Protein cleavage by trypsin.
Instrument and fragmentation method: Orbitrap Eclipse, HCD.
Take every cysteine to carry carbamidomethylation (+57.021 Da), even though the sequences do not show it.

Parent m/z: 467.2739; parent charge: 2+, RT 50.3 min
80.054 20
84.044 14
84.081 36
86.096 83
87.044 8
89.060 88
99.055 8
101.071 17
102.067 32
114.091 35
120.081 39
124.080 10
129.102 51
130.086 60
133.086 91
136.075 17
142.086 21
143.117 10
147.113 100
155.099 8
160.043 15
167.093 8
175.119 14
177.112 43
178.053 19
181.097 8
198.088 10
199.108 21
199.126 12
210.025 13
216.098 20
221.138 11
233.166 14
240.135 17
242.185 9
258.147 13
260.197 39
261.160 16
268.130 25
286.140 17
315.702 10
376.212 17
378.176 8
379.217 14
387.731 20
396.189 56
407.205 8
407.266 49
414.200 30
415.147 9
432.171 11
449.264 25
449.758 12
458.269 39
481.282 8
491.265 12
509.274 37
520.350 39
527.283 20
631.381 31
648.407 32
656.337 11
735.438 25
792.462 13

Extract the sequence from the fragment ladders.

Since the precursor at m/z 467.2739 has charge 2+, its neutral mass is 932.533 Da.

The y series is read from the C-terminus and starts from water plus a proton (19.018):
y1 147.113: +128.095 = K
y2 260.197: +113.084 = L/I
y3 407.266: +147.069 = F
y4 520.350: +113.084 = L/I
y5 648.407: +128.057 = Q
y6 735.438: +87.031 = S
y7 792.462: +57.024 = G
Interval from the last y ion to the full peptide (MH+): 141.08 = L/I with the terminal +27.99

The b series goes from the N-terminus, and its starting value is a proton (1.007):
b1 142.086: +141.079 = L/I with the terminal +27.99
b2 199.108: +57.022 = G
b3 286.140: +87.032 = S
b4 414.200: +128.060 = Q
b5 527.283: +113.083 = L/I
The whole peptide (MH+ - H2O) lies 388.25 above the last b ion, matching unidentified residues

For the matched peptide, [Formyl]-LGSQIFIK, the calculated mass is 932.533 Da. Caveat: nothing in these steps tells L from I.

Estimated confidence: probable, 90%
Peak annotations:
84.044	immonium Q-NH3
84.081	immonium K-NH3
86.096	immonium L/I
101.071	immonium Q
114.091	a1
120.081	immonium F
129.102	y1-H2O
130.086	y1-NH3
142.086	b1
147.113	y1
181.097	b2-H2O
198.088	internal SQ-H2O
199.108	b2
216.098	internal SQ
233.166	internal IF-CO
242.185	y2-H2O
258.147	a3
260.197	y2
261.160	internal IF
268.130	b3-H2O
286.140	b3
387.731	y7-H2O²⁺
396.189	b4-H2O
407.266	y3
414.200	b4
458.269	p-H2O²⁺
509.274	b5-H2O
520.350	y4
527.283	b5
631.381	y5-NH3
648.407	y5
656.337	b6-H2O
735.438	y6
792.462	y7